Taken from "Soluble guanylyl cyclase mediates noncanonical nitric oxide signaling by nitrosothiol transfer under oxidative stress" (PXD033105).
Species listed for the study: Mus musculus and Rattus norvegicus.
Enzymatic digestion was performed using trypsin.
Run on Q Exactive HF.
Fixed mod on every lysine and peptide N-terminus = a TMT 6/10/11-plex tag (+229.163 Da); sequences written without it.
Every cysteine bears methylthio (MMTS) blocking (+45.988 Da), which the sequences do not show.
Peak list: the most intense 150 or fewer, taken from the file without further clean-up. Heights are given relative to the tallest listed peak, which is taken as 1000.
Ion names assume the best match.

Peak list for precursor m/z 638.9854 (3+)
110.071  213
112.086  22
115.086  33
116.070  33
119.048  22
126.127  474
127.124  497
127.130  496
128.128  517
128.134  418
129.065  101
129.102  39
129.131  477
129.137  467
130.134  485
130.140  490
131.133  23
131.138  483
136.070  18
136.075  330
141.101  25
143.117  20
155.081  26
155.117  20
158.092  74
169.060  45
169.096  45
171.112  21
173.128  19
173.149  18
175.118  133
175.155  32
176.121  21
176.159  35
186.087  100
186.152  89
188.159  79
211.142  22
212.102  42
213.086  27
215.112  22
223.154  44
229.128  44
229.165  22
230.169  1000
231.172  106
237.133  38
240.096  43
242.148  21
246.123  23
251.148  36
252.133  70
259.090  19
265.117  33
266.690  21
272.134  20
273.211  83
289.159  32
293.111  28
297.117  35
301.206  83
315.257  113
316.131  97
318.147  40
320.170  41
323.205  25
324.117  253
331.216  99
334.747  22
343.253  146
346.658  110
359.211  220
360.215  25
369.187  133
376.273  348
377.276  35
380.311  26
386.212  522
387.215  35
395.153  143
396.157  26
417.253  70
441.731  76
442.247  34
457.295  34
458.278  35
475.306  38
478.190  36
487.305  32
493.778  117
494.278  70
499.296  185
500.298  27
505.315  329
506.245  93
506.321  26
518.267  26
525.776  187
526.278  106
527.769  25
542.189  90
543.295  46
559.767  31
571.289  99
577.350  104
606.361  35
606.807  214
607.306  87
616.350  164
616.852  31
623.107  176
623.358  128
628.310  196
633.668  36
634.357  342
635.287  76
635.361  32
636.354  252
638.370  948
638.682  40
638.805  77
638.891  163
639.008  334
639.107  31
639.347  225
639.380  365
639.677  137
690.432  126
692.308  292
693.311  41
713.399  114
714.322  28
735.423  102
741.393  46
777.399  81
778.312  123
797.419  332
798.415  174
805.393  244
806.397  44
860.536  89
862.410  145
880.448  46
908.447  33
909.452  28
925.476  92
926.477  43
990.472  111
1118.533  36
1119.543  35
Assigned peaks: 376.273: y1, 505.315: y2, 634.357: y3, 797.419: y4, 925.476: y5, 359.211: b1, 506.245: b2, 635.287: b3, 692.308: b4, 805.393: b5, 862.410: b6, 990.472: b7, 1118.533: b8, 487.305: y2-H2O, 616.350: y3-H2O, 908.447: y5-NH3, 518.267: y6-H2O++, 442.247: b2-CH4SO, 571.289: b3-CH4SO, 628.310: b4-CH4SO, 741.393: b5-CH4SO, 798.415: b6-CH4SO, 926.477: b7-CH4SO, 331.216: a1, 777.399: a5, 136.075: imm. Y, 230.169: intact tag, 126.127: tag reporter, 127.124: tag reporter, 127.130: tag reporter, 128.128: tag reporter, 128.134: tag reporter, 129.131: tag reporter, 129.137: tag reporter, 130.134: tag reporter, 130.140: tag reporter, 131.133: tag reporter, 131.138: tag reporter, 231.172: intact tag iso1, 360.215: b1 iso1, 377.276: y1 iso1, 506.321: y2 iso1, 635.361: y3 iso1, 693.311: b4 iso1, 806.397: b5 iso1, 909.452: y5-NH3 iso1, 1119.543: b8 iso1
Peptide candidates:
1. EM(ox)EGLGQQYEEK, near certain
Error: -5.4 ppm; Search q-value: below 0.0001; Observed mass: 1913.934 Da